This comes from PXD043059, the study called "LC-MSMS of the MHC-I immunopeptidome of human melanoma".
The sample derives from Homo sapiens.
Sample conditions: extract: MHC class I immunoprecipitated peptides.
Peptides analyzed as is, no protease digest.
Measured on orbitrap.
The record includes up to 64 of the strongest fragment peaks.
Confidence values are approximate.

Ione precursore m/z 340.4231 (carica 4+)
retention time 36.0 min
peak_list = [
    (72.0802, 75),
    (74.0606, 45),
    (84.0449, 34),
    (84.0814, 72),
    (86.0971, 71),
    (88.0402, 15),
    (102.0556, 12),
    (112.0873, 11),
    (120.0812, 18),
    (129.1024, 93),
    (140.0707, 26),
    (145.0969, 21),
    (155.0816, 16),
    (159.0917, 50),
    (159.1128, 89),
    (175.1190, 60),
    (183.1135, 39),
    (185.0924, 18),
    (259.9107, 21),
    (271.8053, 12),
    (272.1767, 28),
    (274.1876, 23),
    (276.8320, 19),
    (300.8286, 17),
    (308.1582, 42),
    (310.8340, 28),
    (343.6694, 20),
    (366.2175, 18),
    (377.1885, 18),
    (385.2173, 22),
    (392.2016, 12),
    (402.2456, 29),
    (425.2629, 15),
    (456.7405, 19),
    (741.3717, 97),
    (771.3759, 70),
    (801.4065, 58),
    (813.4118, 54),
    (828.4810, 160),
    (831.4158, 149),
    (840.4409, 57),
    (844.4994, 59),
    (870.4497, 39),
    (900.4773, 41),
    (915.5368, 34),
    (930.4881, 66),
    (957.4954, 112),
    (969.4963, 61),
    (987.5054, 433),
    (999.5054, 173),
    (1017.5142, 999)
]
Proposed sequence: VNQSVLCGPAENK
ID confidence: 0.70
Observed mass: 1357.663 Da
Assigned peaks:
- 72.0802: imm. V
- 74.0606: y1++
- 84.0449: imm. E-H2O
- 84.0814: imm. K-NH3
- 86.0971: imm. L/I
- 102.0556: imm. E
- 129.1024: y1-H2O
- 308.1582: y6++
- 456.7405: y9-H2O++
- 801.4065: b8
- 813.4118: y8-H2O
- 831.4158: y8
- 930.4881: y9
- 969.4963: b10
- 999.5054: y10-H2O
- 1017.5142: y10